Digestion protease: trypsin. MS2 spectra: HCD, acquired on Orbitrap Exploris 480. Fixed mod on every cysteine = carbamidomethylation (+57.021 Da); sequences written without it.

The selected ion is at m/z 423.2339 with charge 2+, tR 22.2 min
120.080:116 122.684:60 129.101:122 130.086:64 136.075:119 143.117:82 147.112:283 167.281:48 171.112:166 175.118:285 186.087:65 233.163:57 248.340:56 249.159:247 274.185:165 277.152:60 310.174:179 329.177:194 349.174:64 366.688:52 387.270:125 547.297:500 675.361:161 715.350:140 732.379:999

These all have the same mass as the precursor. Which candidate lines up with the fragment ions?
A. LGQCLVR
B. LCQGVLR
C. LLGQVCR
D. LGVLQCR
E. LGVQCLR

Answer: A, LGQCLVR. Matching the b and y ions to the spectrum gives 8 for A, 4 for B, 3 for C, 5 for D and 5 for E.

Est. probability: 90%
Fragment assignments: 143.12: a2+, 171.11: b2+, 175.12: y1+, 186.09: int. GQ, 274.19: y2+, 366.69: y6++, 387.27: y3+, 547.30: y4+, 675.36: y5+, 715.35: y6-NH3+, 732.38: y6+